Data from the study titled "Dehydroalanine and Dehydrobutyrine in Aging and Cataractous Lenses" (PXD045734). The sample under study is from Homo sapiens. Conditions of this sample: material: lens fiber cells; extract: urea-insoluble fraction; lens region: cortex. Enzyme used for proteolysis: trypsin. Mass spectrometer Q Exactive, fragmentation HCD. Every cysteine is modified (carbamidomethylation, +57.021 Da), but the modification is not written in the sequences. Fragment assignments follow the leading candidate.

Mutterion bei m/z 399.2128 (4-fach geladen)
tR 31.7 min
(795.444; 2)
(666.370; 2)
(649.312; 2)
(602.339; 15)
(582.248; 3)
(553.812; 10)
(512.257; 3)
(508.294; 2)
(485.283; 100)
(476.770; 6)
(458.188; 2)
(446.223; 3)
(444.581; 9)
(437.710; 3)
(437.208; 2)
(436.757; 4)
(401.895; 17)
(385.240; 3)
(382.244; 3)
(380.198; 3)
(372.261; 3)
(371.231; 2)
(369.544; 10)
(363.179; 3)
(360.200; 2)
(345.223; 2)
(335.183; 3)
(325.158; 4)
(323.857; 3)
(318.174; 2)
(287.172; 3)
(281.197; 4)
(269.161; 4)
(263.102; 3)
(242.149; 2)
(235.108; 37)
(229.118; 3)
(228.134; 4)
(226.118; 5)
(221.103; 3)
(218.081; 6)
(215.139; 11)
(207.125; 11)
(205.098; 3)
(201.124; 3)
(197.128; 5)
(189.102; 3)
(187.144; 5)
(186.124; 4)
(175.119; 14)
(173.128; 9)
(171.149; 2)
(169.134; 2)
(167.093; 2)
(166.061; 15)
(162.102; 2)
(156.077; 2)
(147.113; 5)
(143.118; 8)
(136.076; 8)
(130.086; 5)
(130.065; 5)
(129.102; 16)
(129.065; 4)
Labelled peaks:
| m/z | ion |
|---|---|
| 175.12 | y1 |
| 436.76 | y7^2 |
| 485.28 | y8^2 |
| 323.86 | y8^3 |
| 553.81 | y9^2 |
| 369.54 | y9^3 |
| 602.34 | y10^2 |
| 401.90 | y10^3 |
| 666.37 | y12^2 |
| 444.58 | y12^3 |
| 263.10 | b2 |
| 476.77 | y8-NH3^2 |
| 235.11 | a2 |
| 129.07 | int GA |
| 205.10 | int FG |
| 226.12 | int PQ |
| 228.13 | int QV |
| 363.18 | int HPQ |
Match: DFGAPHPQVQSVRR
Match confidence: 85%
Runners-up: anything else (confidence 15%)
Modified residues: none
Formula: C69H108N24O20
Explained intensity: 55%
Species: Homo sapiens
Residues the ladder does not order: D1-F2, G3-A4, Q8-R13